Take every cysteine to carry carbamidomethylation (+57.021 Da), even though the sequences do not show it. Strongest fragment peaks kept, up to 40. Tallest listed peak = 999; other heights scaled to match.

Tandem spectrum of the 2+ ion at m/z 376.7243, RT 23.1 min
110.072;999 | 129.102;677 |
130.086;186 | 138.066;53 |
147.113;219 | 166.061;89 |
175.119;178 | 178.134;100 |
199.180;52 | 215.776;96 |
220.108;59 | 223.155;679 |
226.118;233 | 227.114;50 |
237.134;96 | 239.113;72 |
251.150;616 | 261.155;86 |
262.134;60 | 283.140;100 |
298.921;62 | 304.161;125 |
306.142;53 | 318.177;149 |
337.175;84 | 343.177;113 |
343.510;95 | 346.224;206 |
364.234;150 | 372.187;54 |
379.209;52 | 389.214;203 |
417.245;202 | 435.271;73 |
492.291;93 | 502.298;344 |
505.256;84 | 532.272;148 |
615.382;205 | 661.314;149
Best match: HLIAGNK (99%)
Mods: none
Elemental formula: C33H57N11O9
Calculated monoisotopic mass: 751.4341 Da
Precursor error: -0.0 ppm
Explained intensity: 67%
Measured neutral mass: 751.434 Da
Ion assignments: Imm-H = 110.072, y1-H2O = 129.102, y1-NH3 = 130.086, y1 = 147.113, a2 = 223.155, b2 = 251.150, y2 = 261.155, y3 = 318.177, b3-H2O = 346.224, b3 = 364.234, y4-NH3 = 372.187, y4 = 389.214, b4 = 435.271, b5 = 492.291, y5 = 502.298, y6 = 615.382

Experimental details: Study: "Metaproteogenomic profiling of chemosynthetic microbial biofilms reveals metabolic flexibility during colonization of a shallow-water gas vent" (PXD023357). Sample details: organism: microbial mat metagenome (Epsilon- and Gammaproteobacteria); material: filamentous microbial biofilm; setting: shallow-water marine gas vent, about 3 m depth; extract: total protein, Laemmli buffer and urea, in-gel trypsin digest; method: label-free nanoLC-MS/MS, C18, Q Exactive HF, data-dependent acquisition. Enzymatic digestion was performed using trypsin.